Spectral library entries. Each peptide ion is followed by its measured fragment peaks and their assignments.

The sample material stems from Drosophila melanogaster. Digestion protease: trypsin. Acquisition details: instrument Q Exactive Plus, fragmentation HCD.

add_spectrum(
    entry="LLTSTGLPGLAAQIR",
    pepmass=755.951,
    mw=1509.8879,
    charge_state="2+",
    m_z=[110.0718, 120.0811, 129.1025, 130.0863, 136.0759, 147.1130, 157.1340, 175.1192, 183.1493, 185.1286, 199.1807, 215.1393, 227.1757, 328.2234, 336.2031, 413.2516, 438.1972, 446.2372, 483.2720, 555.3155, 573.3245, 574.2940, 667.8412, 668.3984, 676.3527, 687.3784, 699.4516, 727.3923, 815.4378, 825.4947, 862.5151, 893.4688, 911.4756, 914.5009, 938.5750, 995.6005, 1096.6490, 1183.6775, 1254.6428, 1284.7290],
    ab=[17, 24, 15, 5, 13, 7, 6, 17, 6, 6, 17, 6, 18, 6, 17, 6, 6, 6, 18, 7, 6, 11, 6, 6, 36, 13, 8, 7, 16, 100, 8, 7, 8, 5, 5, 17, 9, 8, 10, 9],
    assignment=["", "", "", "", "", "", "int LA-CO", "y1", "", "int LA", "a2", "int LT", "b2", "b3", "", "y8(2+)", "", "", "", "b6-H2O", "b6", "", "", "b7-H2O", "", "", "", "", "", "y8", "", "", "", "", "y9", "y10", "y11", "y12", "", "y13"]
)
ID confidence: very high, 99%

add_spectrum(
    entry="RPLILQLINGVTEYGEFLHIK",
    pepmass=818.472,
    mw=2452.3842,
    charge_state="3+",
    m_z=[172.0717, 231.0977, 251.1503, 260.1969, 271.1402, 361.2396, 397.2560, 417.7816, 474.3240, 480.3295, 503.7720, 510.3401, 531.3457, 559.8561, 586.8819, 593.4135, 595.3912, 618.8170, 650.9091, 657.4083, 659.9138, 697.3658, 721.4720, 786.4508, 806.5623, 834.5557, 843.4722, 919.6453, 947.6400, 1006.5356, 1061.6830, 1090.5181, 1118.7040, 1135.5785, 1189.7782, 1217.7733, 1236.6263, 1392.7172, 1447.8638, 1506.7583],
    ab=[9, 14, 8, 10, 8, 19, 25, 34, 12, 15, 10, 11, 14, 78, 8, 14, 7, 14, 12, 16, 13, 8, 55, 10, 10, 78, 67, 10, 49, 65, 20, 11, 57, 33, 9, 28, 100, 19, 9, 29],
    assignment=["int NG", "int TE", "int LH", "y2", "int NGV", "b6(2+)", "y3", "b7(2+)", "b8(2+)", "b4", "y8(2+)", "y4", "b9(2+)", "b10(2+)", "", "b5", "", "y10(2+)", "b12-H2O(2+)", "y5", "b12(2+)", "", "b6", "y6", "a7", "b7", "y7", "a8", "b8", "y8", "b9", "", "b10", "y9", "a11", "b11", "y10", "y12", "b13", "y13"]
)
ID confidence: very high, 99%

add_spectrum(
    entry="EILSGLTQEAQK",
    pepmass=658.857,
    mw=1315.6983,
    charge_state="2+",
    m_z=[102.0555, 110.0718, 120.0812, 129.1025, 130.0863, 136.0759, 147.1129, 154.0502, 173.1288, 175.1192, 197.1286, 201.1236, 215.1393, 219.1166, 223.1081, 225.1233, 235.0750, 243.1342, 247.1113, 251.1030, 258.1454, 338.2074, 346.1795, 346.2082, 356.2180, 464.2521, 475.2504, 603.3091, 635.3170, 704.3562, 802.4050, 817.4454, 868.8887, 874.4628, 938.4584, 943.4813, 961.4949, 972.5133, 1071.5898, 1074.5798],
    ab=[13, 23, 10, 76, 10, 10, 26, 10, 12, 22, 18, 16, 100, 15, 19, 14, 11, 78, 10, 9, 12, 16, 10, 11, 10, 10, 10, 13, 8, 41, 18, 13, 16, 55, 9, 9, 89, 19, 10, 40],
    assignment=["a1", "", "", "y1-H2O", "y1-NH3", "", "y1", "", "int LS-CO", "", "", "int LS", "a2", "", "", "b2-H2O", "", "b2", "", "", "y2-NH3", "b3-H2O", "", "y3", "b3", "", "y4", "y5", "", "y6", "", "y7", "", "y8", "", "y9-H2O", "y9", "", "", "y10"]
)
ID confidence: very high, 99%

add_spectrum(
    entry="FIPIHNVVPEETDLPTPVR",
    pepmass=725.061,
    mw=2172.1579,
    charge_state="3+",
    m_z=[186.1239, 199.1075, 201.0871, 227.1026, 233.1651, 261.1598, 280.1291, 285.1740, 297.1194, 315.1299, 333.1920, 356.1452, 368.1919, 371.2405, 386.2027, 396.1886, 414.1980, 450.2469, 490.2655, 554.2101, 561.3145, 569.3408, 572.2200, 627.3221, 660.3829, 675.3823, 682.4247, 797.4529, 807.4512, 821.4660, 822.4543, 893.4872, 898.5001, 920.5352, 957.0095, 964.5245, 1027.5430, 1035.5637, 1156.5808, 1253.6378],
    ab=[10, 8, 7, 19, 42, 15, 7, 11, 16, 26, 7, 17, 12, 9, 8, 8, 9, 7, 19, 7, 28, 100, 28, 26, 41, 18, 23, 18, 9, 17, 21, 19, 13, 47, 8, 22, 16, 30, 7, 57],
    assignment=["y3(2+)", "int PT", "", "int PE", "a2", "b2", "", "y5(2+)", "", "", "", "int PEE", "", "y3", "", "", "", "int HNVV", "", "", "int PIHNV", "y5", "int PEETD", "y11(2+)", "int PIHNVV", "", "y6", "y7", "", "b7", "", "", "y8", "b8", "y17(2+)", "", "y9", "", "y10", "y11"]
)
ID confidence: very high, 99%

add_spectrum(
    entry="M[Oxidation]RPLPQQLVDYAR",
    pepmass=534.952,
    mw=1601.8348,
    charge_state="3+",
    m_z=[115.0870, 120.0812, 129.1024, 130.0865, 136.0758, 147.1131, 175.1191, 223.1555, 226.1188, 235.1447, 243.6470, 288.2029, 306.1703, 314.6841, 337.1507, 354.1772, 370.1996, 378.7139, 402.2295, 409.2197, 434.2295, 450.2829, 470.2163, 486.2861, 490.7718, 514.2809, 524.2466, 528.2631, 536.7744, 554.2881, 623.3148, 657.4301, 736.3994, 739.3915, 770.5136, 842.3678, 847.4353, 864.4545, 867.4483, 939.4211],
    ab=[15, 17, 30, 12, 18, 18, 28, 10, 19, 10, 8, 13, 21, 17, 9, 13, 30, 11, 7, 44, 21, 10, 9, 10, 10, 100, 49, 7, 7, 16, 81, 15, 59, 28, 11, 9, 11, 31, 24, 24],
    assignment=["", "", "", "", "imm Y", "", "y1", "", "int PQ", "", "", "", "b5(2+)", "", "", "int PQQ", "b6(2+)", "", "", "y3", "b7(2+)", "b4-CH4SO", "", "a4", "b8(2+)", "b4", "y4", "", "y9-NH3(2+)", "", "y5", "", "y6", "b6", "", "", "y7-NH3", "y7", "b7", ""]
)
ID confidence: very high, 99%